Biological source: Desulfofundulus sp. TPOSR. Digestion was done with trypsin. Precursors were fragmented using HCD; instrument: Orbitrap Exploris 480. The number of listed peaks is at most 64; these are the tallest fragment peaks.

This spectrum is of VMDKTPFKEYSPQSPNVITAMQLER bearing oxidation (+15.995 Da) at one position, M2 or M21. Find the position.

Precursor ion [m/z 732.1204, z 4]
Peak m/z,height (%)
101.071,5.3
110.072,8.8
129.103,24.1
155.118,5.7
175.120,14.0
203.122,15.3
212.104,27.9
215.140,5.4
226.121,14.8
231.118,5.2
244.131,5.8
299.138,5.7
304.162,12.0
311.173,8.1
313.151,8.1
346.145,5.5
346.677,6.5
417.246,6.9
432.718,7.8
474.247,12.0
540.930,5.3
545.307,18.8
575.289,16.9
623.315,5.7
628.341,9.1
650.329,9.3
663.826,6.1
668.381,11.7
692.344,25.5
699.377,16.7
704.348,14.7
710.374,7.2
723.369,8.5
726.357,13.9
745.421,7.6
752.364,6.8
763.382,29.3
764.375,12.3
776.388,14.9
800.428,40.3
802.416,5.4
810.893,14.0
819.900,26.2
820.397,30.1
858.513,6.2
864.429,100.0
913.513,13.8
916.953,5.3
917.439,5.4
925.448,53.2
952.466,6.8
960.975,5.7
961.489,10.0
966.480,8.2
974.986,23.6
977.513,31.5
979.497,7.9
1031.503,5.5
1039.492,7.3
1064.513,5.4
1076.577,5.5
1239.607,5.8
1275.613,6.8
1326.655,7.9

The modified site is M21, giving VMDKTPFKEYSPQSPNVITAM(ox)QLER. Localization to M21 is in line with y14^2 at 800.428, y7 at 864.429 and b16^2 at 925.448; localization to M2 is not.

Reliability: 99%
Assigned peaks: Imm-Q (101.071); y1 (175.120); a2 (203.122); PN internal (212.104); IT internal (215.140); PQ internal (226.121); b2 (231.118); DK internal (244.131); SPN internal (299.138); y2 (304.162); PNV internal (311.173); SPQ internal (313.151); b3 (346.145); y5^2 (346.677); y3 (417.246); y7^2 (432.718); b4 (474.247); y4 (545.307); b5 (575.289); PQSPNV internal (623.315); y5-CH4SO (628.341); b17^3 (650.329); b11^2 (663.826); y5 (692.344); PFKEYS internal (752.364); y6 (763.382); b13^2 (776.388); y14^2 (800.428); b14-H2O^2 (810.893); b14^2 (819.900); b14^2 M+1 (820.397); y7 (864.429); y8-CH4SO (913.513); y16-NH3^2 (916.953); b16^2 (925.448); b17-NH3^2 (966.480); b17^2 (974.986); y8 (977.513); y9 (1076.577); b10 (1239.607); b11 (1326.655)